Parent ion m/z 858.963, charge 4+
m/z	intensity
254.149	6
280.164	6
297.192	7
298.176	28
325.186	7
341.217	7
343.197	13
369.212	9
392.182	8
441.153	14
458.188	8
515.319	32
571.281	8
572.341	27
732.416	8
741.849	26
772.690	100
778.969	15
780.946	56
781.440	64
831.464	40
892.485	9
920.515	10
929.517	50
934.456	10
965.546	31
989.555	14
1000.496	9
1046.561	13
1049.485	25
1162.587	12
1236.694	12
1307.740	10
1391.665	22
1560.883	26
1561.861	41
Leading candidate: TQLPSGSELSLYDIAPVTPGVAVDLSH(+57.02)IPTAVK
Estimated confidence: 25%
Runners-up: TQLPSGSELSLYDIAPVTPGVAVD(+57.02)LSHIPTAVK (prob. 10%)
Observed mass: 3431.823 Da
Ions assigned under the best match: [(254.149, "int(PGV)"), (280.164, "int(LPS-H2O)"), (298.176, "int(LPS)"), (325.186, "b3-H2O"), (343.197, "b3"), (369.212, "int(APVT)"), (392.182, "int(LYD)"), (458.188, "int(PSGSE)"), (515.319, "y5"), (732.416, "y14^2"), (780.946, "y15^2"), (831.464, "y16^2"), (892.485, "y8-NH3"), (920.515, "y18-H2O^2"), (929.517, "y18^2"), (1000.496, "b10"), (1236.694, "y11"), (1307.740, "y12"), (1391.665, "b13"), (1560.883, "y15")]

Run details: Digestion of the proteins employed trypsin. Tandem mass spectra were obtained on Q Exactive HF by means of HCD fragmentation.